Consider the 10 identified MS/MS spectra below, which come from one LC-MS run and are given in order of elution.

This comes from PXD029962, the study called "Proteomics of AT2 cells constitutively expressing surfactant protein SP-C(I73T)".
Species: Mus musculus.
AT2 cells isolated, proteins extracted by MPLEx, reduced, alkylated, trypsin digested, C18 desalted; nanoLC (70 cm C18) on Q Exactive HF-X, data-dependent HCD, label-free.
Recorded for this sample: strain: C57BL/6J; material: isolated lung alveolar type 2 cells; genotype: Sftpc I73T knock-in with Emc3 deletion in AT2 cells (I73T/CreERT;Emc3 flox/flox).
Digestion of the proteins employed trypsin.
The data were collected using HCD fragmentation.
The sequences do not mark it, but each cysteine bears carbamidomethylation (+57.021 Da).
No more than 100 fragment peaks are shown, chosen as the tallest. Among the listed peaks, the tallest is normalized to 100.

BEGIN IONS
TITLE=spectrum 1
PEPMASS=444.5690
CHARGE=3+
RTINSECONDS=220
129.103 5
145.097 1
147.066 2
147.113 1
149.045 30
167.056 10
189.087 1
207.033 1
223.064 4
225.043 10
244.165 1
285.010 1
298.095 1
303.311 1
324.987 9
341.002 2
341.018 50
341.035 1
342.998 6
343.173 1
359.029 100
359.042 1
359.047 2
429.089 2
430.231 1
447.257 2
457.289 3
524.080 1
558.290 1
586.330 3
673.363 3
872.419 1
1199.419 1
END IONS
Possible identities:
#1 KTAEQTSEGRPK [90%]
Chemical formula: C54H94N18O21
Mass error: +0.8 ppm
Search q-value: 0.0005
Fragment matches: 129.103: y1-H2O, 147.113: y1, 244.165: y2, 430.231: b4, 457.289: y4, 558.290: b5, 586.330: y5, 673.363: y6

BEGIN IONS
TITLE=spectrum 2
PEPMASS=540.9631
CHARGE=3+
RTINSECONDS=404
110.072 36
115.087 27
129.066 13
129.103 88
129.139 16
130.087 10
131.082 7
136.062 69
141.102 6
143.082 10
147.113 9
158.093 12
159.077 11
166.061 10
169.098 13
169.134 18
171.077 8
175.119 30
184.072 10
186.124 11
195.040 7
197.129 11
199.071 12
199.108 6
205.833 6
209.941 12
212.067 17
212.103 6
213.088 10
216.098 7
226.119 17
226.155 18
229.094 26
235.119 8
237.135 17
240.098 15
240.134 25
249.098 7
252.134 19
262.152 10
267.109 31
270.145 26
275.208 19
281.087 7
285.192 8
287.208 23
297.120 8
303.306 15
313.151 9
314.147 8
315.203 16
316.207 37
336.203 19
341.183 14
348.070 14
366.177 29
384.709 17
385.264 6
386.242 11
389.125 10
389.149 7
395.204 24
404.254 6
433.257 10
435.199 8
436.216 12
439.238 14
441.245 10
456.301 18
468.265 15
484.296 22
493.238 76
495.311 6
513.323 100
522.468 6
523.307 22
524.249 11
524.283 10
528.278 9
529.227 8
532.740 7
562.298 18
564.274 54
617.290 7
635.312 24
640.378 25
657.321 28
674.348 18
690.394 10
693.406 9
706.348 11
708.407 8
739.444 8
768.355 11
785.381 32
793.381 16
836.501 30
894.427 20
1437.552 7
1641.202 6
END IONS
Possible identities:
#1 KPQSSEQPVVHEKK [99%]
Chemical formula: C70H117N21O23
Mass error: +2.7 ppm
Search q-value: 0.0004
Fragment matches: 110.072: imm(H), 129.103: y1-H2O, 130.087: y1-NH3, 147.113: y1, 169.098: b3-NH3 2+, 226.155: b2, 262.152: y4-H2O 2+, 275.208: y2, 336.203: b3-H2O, 386.242: y3-H2O, 404.254: y3, 441.245: b4, 524.283: y4-NH3, 528.278: b5, 640.378: y5, 657.321: b6, 739.444: y6, 768.355: b7-NH3, 785.381: b7, 836.501: y7

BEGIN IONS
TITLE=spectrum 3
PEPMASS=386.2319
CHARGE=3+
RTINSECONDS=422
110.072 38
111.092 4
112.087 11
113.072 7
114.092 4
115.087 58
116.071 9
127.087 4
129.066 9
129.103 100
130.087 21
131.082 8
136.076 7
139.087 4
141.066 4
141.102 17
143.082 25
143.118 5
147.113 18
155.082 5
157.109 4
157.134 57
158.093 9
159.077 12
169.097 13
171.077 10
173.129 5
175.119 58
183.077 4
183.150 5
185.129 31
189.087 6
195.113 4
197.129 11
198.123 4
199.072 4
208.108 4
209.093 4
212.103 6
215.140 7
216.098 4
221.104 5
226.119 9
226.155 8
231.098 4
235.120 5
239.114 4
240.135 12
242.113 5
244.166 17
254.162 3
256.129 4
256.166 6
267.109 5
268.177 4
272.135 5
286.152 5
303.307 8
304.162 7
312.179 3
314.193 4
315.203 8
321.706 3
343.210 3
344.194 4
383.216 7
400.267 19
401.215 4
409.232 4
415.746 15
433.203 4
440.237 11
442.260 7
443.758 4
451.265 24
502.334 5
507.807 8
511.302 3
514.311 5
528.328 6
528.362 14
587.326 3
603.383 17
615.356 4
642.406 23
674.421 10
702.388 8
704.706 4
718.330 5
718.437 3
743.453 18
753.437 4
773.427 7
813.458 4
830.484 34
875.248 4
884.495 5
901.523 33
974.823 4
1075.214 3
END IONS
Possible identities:
#1 AAIASTNKRPK [99%]
Chemical formula: C49H89N17O15
Mass error: +1.3 ppm
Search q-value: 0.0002
Fragment matches: 112.087: imm(R-NH3), 115.087: a2, 129.103: y1-H2O, 130.087: y1-NH3, 143.082: b2, 147.113: y1, 226.155: y2-H2O, 244.166: y2, 256.166: b3, 321.706: y5 2+, 344.194: internal TNK, 400.267: y3, 415.746: y7 2+, 442.260: y8-H2O 2+, 451.265: y8 2+, 507.807: y9 2+, 528.362: y4, 642.406: y5, 743.453: y6, 813.458: y7-NH3, 830.484: y7, 884.495: y8-NH3, 901.523: y8

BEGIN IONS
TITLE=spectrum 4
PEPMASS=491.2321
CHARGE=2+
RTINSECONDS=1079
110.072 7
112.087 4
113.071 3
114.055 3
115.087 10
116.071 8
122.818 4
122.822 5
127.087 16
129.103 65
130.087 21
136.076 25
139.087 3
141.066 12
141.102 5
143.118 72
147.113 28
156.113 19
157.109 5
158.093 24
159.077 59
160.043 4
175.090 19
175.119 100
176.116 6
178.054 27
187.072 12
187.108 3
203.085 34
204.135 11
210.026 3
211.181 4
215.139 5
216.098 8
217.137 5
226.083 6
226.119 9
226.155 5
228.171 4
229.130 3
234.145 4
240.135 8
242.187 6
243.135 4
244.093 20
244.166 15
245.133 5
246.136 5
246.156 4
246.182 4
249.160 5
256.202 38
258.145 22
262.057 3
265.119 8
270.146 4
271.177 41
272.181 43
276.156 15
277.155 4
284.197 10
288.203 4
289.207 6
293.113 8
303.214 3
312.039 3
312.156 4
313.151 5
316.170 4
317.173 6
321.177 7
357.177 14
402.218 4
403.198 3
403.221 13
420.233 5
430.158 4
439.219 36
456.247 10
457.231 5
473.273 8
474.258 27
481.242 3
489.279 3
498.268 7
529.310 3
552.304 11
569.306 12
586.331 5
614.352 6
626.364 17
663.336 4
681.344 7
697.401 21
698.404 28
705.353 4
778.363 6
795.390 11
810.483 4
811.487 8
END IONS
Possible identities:
#1 DANEIYEK [99%]
Chemical formula: C42H64N10O17
Mass error: +4.6 ppm
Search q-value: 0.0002
Fragment matches: 129.103: y1-H2O, 130.087: y1-NH3, 136.076: imm(Y), 147.113: y1, 159.077: a2, 187.072: b2, 258.145: y2-H2O, 276.156: y2, 357.177: internal NEI, 430.158: b4, 439.219: y3, 552.304: y4, 663.336: y5-H2O, 681.344: y5, 778.363: y6-NH3, 795.390: y6

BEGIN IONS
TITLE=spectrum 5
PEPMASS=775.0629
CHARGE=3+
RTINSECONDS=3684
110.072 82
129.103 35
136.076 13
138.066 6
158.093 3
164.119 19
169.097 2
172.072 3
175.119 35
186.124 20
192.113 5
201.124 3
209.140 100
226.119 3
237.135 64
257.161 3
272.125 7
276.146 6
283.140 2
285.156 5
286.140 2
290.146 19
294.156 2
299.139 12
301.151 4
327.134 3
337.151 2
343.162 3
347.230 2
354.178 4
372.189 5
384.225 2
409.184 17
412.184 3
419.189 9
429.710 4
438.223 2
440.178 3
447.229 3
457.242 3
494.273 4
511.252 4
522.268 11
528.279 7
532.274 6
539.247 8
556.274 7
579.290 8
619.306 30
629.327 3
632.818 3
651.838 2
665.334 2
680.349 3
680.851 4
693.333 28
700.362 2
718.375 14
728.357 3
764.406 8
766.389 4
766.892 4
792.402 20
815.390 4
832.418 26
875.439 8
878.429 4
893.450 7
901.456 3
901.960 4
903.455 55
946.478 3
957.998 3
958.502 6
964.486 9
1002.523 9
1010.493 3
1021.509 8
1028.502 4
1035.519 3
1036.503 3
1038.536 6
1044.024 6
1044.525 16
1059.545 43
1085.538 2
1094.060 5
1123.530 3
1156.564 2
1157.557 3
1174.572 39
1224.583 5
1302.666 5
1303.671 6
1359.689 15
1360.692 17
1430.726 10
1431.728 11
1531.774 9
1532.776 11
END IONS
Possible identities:
#1 HVGDLGNVTAGKDGVANVSIEDR [99%]
Chemical formula: C96H159N31O36
Mass error: +4.5 ppm
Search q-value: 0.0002
Fragment matches: 110.072: imm(H), 158.093: y1-NH3, 172.072: internal GN, 175.119: y1, 186.124: internal GK, 201.124: internal VT, 209.140: a2, 237.135: b2, 257.161: internal AGK, 272.125: internal VGD, 276.146: b3-H2O, 285.156: internal LGN, 286.140: internal GDL, 290.146: y2, 294.156: b3, 301.151: y5-H2O 2+, 343.162: internal GDLG, 372.189: internal GNVT, 384.225: internal LGNV, 409.184: b4, 419.189: y3, 438.223: b9-H2O 2+, 447.229: b9 2+, 494.273: a5, 511.252: b11 2+, 522.268: b5, 532.274: y4, 579.290: b6, 619.306: y5, 632.818: b13 2+, 651.838: y12 2+, 665.334: a7, 680.349: y13 2+, 680.851: y13 2+ 13C, 693.333: b7, 700.362: y6-H2O, 718.375: y6, 764.406: a8, 766.389: y15 2+, 766.892: y15 2+ 13C, 792.402: b8, 815.390: y7-NH3, 832.418: y7, 875.439: b9-H2O, 893.450: b9, 901.456: y18 2+, 901.960: y18 2+ 13C, 903.455: y8, 946.478: b10-H2O, 957.998: y19 2+, 958.502: y19 2+ 13C, 964.486: b10, 1002.523: y9, 1021.509: b11, 1035.519: y21-NH3 2+, 1044.024: y21 2+, 1059.545: y10, 1156.564: y11-H2O, 1157.557: y11-H2O 13C, 1174.572: y11, 1302.666: y12, 1303.671: y12 13C, 1359.689: y13, 1360.692: y13 13C, 1430.726: y14, 1431.728: y14 13C, 1531.774: y15, 1532.776: y15 13C
Likely interfering peptide: YYTSASGDEMVSLK, charge 2, m/z 775.86; its peaks: 327.134: b2, 347.230: y3, 878.429: y8, 1036.503: y10, 1123.530: y11, 1224.583: y12

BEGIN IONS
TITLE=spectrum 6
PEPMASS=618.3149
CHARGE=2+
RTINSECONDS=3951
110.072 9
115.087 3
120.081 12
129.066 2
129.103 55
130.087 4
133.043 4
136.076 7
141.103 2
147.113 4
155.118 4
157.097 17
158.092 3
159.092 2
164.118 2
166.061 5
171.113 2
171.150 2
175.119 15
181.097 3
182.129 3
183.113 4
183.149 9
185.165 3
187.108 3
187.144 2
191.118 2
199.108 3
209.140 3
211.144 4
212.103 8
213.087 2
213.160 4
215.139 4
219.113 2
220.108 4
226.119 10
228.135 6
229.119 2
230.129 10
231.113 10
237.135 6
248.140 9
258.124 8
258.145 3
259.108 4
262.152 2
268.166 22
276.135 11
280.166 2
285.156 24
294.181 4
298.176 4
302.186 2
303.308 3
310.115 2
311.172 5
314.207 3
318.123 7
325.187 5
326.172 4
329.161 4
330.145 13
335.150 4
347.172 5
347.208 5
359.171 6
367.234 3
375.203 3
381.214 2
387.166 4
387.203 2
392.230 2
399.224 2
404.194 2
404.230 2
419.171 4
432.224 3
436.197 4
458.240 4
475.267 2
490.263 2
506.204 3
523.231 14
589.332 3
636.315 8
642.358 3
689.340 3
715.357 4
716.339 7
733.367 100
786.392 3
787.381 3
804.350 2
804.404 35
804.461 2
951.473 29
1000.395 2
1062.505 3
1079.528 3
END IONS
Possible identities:
#1 GVQFAPLSTCR [99%]
Chemical formula: C53H86N16O16S
Mass error: +1.9 ppm
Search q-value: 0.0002
Fragment matches: 120.081: imm(F), 129.103: a2, 133.043: imm(C(cam)), 157.097: b2, 158.092: y1-NH3, 175.119: y1, 183.149: internal PL-CO, 191.118: internal FA-CO, 211.144: internal PL, 219.113: internal FA, 228.135: internal VQ, 248.140: internal QF-CO, 276.135: internal QF, 280.166: internal PLS-H2O, 285.156: b3, 298.176: internal PLS, 318.123: y2-NH3, 335.150: y2, 347.172: internal QFA, 375.203: internal VQF, 399.224: internal PLST, 404.230: a4, 419.171: y3-NH3, 432.224: b4, 436.197: y3, 506.204: y4-NH3, 523.231: y4, 636.315: y5, 715.357: y6-H2O, 716.339: y6-NH3, 733.367: y6, 786.392: y7-H2O, 787.381: y7-NH3, 804.404: y7, 951.473: y8, 1062.505: y9-NH3, 1079.528: y9

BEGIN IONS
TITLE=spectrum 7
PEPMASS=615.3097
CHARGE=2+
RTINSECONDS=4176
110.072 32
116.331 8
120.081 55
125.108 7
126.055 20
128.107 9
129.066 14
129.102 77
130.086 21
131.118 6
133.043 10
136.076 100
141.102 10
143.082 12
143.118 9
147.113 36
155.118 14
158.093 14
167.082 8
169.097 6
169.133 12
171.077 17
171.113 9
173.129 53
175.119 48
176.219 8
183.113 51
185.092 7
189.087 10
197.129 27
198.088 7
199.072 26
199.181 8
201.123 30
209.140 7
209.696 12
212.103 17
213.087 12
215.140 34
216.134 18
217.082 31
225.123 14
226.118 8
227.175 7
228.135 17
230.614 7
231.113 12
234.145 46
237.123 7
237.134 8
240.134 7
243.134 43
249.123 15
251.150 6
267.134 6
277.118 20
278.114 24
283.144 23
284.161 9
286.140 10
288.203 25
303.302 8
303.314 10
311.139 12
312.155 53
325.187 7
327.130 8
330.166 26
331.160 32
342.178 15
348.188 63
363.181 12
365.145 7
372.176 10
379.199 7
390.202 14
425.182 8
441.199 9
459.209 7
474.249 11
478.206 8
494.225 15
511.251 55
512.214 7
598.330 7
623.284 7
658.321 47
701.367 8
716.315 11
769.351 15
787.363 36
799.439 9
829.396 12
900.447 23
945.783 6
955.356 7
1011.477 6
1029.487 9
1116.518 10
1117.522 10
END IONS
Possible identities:
#1 LSELEFYNSK [99%]
Chemical formula: C56H84N12O19
Mass error: +5.9 ppm
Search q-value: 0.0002
Fragment matches: 120.081: imm(F), 129.102: y1-H2O, 130.086: y1-NH3, 136.076: imm(Y), 147.113: y1, 173.129: a2, 183.113: b2-H2O, 189.087: internal SE-CO, 199.072: internal SE-H2O, 201.123: b2, 215.140: internal EL-CO, 216.134: y2-H2O, 217.082: internal SE, 225.123: internal EL-H2O, 234.145: y2, 243.134: internal EL, 249.123: internal EF-CO, 277.118: internal EF, 278.114: internal YN, 283.144: internal FY-CO, 311.139: internal FY, 312.155: b3-H2O, 330.166: b3, 331.160: y3-NH3, 348.188: y3, 365.145: internal YNS, 372.176: internal ELE, 390.202: internal LEF, 425.182: internal FYN, 459.209: internal SELE, 494.225: y4-NH3, 511.251: y4, 512.214: internal FYNS, 658.321: y5, 769.351: y6-H2O, 787.363: y6, 900.447: y7, 1011.477: y8-H2O, 1029.487: y8, 1116.518: y9, 1117.522: y9 13C

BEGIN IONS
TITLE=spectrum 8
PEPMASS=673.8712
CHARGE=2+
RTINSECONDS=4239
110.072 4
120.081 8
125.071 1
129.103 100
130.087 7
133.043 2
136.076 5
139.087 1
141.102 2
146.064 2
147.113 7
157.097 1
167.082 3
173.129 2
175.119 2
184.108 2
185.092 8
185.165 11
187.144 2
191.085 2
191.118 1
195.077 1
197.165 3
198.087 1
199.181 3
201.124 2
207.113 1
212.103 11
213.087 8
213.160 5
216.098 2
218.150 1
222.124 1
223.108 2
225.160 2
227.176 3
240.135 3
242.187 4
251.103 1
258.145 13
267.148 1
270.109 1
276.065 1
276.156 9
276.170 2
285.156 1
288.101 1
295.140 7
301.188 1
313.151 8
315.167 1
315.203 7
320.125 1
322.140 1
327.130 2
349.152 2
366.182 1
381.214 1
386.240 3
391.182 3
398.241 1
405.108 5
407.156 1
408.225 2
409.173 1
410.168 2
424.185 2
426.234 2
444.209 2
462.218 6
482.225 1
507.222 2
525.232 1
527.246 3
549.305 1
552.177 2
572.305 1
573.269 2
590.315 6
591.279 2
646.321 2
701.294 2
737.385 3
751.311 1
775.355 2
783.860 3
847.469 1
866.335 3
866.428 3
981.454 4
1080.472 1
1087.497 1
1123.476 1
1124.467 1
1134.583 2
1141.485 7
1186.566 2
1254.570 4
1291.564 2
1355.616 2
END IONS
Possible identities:
#1 VIATDLANYAPAK [90%]
Chemical formula: C61H99N15O19
Mass error: +2.7 ppm
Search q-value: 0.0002
Fragment matches: 129.103: y1-H2O, 130.087: y1-NH3, 136.076: imm(Y), 147.113: y1, 185.165: a2, 201.124: y2-NH3, 213.160: b2, 218.150: y2, 315.203: y3, 386.240: y4, 549.305: y5, 646.321: y6-NH3, 847.469: y8, 1134.583: y11

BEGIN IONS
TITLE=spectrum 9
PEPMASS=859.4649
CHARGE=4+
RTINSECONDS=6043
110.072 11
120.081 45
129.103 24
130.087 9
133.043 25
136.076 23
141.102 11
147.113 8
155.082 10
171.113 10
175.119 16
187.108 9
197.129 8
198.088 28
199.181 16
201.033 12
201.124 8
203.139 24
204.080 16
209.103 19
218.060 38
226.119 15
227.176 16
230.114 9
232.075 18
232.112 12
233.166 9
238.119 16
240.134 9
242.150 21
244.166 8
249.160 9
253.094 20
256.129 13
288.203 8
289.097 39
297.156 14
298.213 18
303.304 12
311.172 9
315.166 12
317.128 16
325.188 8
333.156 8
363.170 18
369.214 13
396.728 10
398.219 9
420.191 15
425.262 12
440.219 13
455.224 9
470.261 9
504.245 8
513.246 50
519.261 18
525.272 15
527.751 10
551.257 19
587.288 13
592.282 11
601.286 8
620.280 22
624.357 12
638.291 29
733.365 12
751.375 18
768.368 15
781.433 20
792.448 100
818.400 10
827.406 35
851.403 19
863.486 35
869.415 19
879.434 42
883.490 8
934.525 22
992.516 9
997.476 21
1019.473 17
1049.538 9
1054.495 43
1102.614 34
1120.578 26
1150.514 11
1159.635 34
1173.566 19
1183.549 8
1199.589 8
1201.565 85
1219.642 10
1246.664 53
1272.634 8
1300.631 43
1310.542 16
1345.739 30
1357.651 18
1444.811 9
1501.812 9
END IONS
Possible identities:
#1 AHSSPASLQLGAVSPGTLTASGVVSGPAAAPAAQHLR [99%]
Chemical formula: C148H244N46O48
Mass error: +6.9 ppm
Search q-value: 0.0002
Fragment matches: 110.072: imm(H), 175.119: y1, 209.103: b2, 226.119: internal GPA, 238.119: internal SPA-H2O, 240.134: internal PAA, 242.150: internal LGA, 256.129: internal SPA, 288.203: y2, 297.156: internal GPAA, 311.172: internal PAAA, 315.166: internal GAVS, 369.214: internal PASL, 396.728: y7 2+, 425.262: y3, 440.219: b9 2+, 470.261: internal PGTLT, 525.272: b11 2+, 551.257: b6, 620.280: b7-H2O, 624.357: y5, 638.291: b7, 733.365: b8-H2O, 751.375: b8, 792.448: y7, 863.486: y8, 879.434: b9, 934.525: y9, 992.516: b10, 1049.538: b11, 1102.614: y11, 1120.578: b12, 1159.635: y12, 1219.642: b13, 1246.664: y13, 1345.739: y14, 1444.811: y15, 1501.812: y16

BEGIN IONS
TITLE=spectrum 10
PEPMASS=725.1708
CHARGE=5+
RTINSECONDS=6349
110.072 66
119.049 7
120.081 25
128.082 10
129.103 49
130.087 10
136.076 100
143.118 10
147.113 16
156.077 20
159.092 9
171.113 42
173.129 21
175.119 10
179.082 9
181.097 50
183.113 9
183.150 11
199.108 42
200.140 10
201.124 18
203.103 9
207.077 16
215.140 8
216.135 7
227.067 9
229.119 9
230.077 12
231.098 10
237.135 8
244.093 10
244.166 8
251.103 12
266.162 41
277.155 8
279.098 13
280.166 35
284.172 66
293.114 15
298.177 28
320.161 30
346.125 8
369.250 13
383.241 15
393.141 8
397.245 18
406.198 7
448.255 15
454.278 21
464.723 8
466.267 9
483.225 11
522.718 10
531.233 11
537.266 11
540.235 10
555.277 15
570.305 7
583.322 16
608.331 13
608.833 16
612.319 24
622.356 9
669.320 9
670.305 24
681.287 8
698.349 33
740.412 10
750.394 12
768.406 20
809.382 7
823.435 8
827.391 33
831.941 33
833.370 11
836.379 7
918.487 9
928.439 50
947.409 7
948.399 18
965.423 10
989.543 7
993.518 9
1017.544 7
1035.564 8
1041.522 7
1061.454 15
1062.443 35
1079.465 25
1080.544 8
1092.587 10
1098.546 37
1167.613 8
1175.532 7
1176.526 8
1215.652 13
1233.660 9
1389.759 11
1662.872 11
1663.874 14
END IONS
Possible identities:
#1 QDSKLDYDNIPTVVFSHPPIGTVGLTEDEAVHK [90%]
Chemical formula: C161H249N41O54
Mass error: +4.9 ppm
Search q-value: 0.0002
Fragment matches: 110.072: imm(H), 120.081: imm(F), 129.103: y1-H2O, 130.087: y1-NH3, 136.076: imm(Y), 143.118: internal IG-CO, 147.113: y1, 171.113: internal IG, 173.129: internal TV-CO, 181.097: internal PT-H2O, 183.113: internal TV-H2O, 199.108: internal PT, 201.124: internal TV, 203.103: internal TE-CO, 215.140: internal LT, 216.135: internal SK, 227.067: b2-NH3, 229.119: internal LD, 230.077: internal DN, 231.098: internal TE, 237.135: internal VH, 244.093: b2, 251.103: internal DY-CO, 266.162: y2-H2O, 279.098: internal DY, 280.166: internal PTV-H2O, 284.172: y2, 298.177: internal PTV, 346.125: internal TED, 383.241: y3, 393.141: internal YDN, 397.245: internal PTVV, 454.278: y4, 464.723: y8 2+, 466.267: internal PPIGT, 531.233: b9-H2O 2+, 540.235: b9 2+, 555.277: b5-NH3, 583.322: y5, 669.320: b6-H2O, 670.305: b6-NH3, 698.349: y6, 809.382: y7-H2O, 827.391: y7, 831.941: y16 2+, 833.370: b7-NH3, 928.439: y8, 947.409: b8-H2O, 948.399: b8-NH3, 965.423: b8, 1041.522: y9, 1061.454: b9-H2O, 1062.443: b9-NH3, 1079.465: b9, 1098.546: y10, 1175.532: b10-NH3, 1176.526: b10-NH3 13C, 1662.872: y16, 1663.874: y16 13C